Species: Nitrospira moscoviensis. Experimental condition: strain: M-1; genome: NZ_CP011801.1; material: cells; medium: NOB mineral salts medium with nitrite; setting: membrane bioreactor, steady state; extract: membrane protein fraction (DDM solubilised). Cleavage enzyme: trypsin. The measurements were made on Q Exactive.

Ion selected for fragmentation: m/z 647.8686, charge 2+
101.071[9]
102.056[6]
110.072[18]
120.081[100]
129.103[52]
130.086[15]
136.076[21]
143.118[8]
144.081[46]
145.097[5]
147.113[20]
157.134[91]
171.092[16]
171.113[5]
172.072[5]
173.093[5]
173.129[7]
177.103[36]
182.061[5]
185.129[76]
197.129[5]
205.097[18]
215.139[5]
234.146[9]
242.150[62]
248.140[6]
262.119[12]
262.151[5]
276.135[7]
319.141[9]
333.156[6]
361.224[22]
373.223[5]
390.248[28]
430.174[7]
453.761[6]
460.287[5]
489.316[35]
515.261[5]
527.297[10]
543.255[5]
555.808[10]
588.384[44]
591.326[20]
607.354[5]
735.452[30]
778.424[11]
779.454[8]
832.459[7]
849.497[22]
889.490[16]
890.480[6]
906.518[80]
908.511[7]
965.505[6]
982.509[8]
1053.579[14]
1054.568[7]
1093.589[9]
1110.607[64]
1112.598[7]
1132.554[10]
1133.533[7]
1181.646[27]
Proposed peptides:
- IAGFGNFVVRSK [99%]
Mods: none; Matched intensity: 76%; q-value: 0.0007; From protein: Integration host factor subunit alpha (ihfA, A0A0K2GJN3); Protein's organism: Nitrospira moscoviensis; Measured neutral mass: 1293.723 Da
Ion assignments:
147.113	y1
234.146	y2
390.248	y3
489.316	y4
588.384	y5
735.452	y6
849.497	y7
906.518	y8
453.761	y8++
1053.579	y9
527.297	y9++
1110.607	y10
555.808	y10++
1181.646	y11
591.326	y11++
185.129	b2
242.150	b3
129.103	y1-H2O
130.086	y1-NH3
373.223	y3-NH3
889.490	y8-NH3
1093.589	y10-NH3
543.255	b6-NH3
157.134	a2
172.072	int(GN)
177.103	int(GF-CO)
205.097	int(GF)
262.119	int(NF)
276.135	int(AGF)
319.141	int(FGN)
333.156	int(AGFG)
120.081	imm F